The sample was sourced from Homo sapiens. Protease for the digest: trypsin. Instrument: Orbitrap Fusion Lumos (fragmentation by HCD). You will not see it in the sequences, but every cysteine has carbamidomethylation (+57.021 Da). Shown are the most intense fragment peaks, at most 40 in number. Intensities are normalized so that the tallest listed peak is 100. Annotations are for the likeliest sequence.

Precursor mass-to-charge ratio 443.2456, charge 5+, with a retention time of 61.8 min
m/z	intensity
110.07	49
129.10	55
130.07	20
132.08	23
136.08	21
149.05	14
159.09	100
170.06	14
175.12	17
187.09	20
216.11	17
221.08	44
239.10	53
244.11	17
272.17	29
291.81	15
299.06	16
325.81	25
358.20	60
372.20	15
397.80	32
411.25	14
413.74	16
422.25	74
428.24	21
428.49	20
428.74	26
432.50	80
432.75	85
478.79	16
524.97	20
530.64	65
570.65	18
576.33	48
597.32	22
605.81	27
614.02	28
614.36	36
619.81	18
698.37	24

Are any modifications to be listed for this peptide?
No, there is none to report.

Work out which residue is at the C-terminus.
Arginine [R].

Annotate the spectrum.
175.12 [y1 +R] | 272.17 [y2 +P] | 614.36 [y4 +WR] | 358.20 [y5^2 +T] | 422.25 [y6^2 +K] | 478.79 [y7^2 +I] | 530.64 [y12^3] | 576.33 [y13^3 +H] | 614.02 [y14^3 +L] | 411.25 [y3-NH3] | 597.32 [y4-NH3] | 698.37 [y5-NH3] | 413.74 [y6-NH3^2] | 619.81 [b10-H2O^2] | 216.11 [int. GW-CO] | 244.11 [int. GW] | 110.07 [Imm-H] | 136.08 [Imm-Y] | 159.09 [Imm-W]

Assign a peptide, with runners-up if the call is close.
EGWLHKRGEYIKTWRPR
Probability correct: 0.99
Other contenders: none

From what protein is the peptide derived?
RAC-beta serine/threonine-protein kinase (AKT2, P31751), residues 9 to 25; it is shared, with other genes numbering 1.

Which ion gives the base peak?
What appears at m/z 159.09 is Imm-W, namely the immonium ion of tryptophan.

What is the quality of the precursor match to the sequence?
The deviation from the calculated m/z of 443.2436 is +4.6 ppm.

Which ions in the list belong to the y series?
y1, y2, y4, y5, y6, y7, y12, y13 and y14.